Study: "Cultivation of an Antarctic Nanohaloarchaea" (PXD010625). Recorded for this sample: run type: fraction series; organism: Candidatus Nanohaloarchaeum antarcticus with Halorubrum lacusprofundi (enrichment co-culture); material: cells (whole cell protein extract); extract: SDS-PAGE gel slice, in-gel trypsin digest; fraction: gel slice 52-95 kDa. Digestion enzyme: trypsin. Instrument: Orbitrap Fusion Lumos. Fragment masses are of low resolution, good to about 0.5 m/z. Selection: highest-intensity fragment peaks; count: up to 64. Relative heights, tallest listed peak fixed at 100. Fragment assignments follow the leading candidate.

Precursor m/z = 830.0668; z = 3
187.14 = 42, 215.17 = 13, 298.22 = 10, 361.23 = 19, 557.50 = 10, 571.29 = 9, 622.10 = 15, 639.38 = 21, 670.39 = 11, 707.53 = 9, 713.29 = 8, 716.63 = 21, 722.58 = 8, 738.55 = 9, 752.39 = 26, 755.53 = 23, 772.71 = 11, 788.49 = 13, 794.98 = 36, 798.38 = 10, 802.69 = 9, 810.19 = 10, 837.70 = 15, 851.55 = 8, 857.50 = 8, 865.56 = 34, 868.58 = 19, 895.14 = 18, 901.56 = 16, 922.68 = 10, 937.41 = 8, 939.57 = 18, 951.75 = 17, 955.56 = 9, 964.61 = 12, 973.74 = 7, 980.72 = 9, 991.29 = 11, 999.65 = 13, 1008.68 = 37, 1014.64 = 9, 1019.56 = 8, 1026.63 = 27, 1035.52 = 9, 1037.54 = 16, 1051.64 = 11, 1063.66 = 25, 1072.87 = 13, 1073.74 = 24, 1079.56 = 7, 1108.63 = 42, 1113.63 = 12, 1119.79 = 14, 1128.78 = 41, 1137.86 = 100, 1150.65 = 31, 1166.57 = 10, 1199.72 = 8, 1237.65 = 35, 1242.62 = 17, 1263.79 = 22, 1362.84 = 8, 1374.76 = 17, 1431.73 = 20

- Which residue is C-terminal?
  Arginine (R)

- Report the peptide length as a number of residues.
  21 residues in total.

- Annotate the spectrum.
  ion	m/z
y3+	361.23
y5+	639.38
y6+	752.39
y7+	865.56
y8+	964.61
y9+	1051.64
y10+	1108.63
y11+	1237.65
y12+	1431.73
y12++	716.63
y14++	837.70
y15++	895.14
y16++	951.75
y17++	1008.68
y19++	1137.86
b2+	215.17
y12-H2O++	707.53
y17-H2O++	999.65
y19-H2O++	1128.78
b7-NH3+	798.38
a2+	187.14

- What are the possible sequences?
  TIEENLDELH[+57.0215]EGSVIIYDGER
Match probability: 85%

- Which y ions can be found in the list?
  y3, y5, y6, y7, y8, y9, y10, y11, y12, y14, y15, y16, y17 and y19.

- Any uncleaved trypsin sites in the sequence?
  There are none.

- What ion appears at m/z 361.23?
  Peak at m/z 361.23, assigned y3+: the last 3 residues (GER), charge 1+.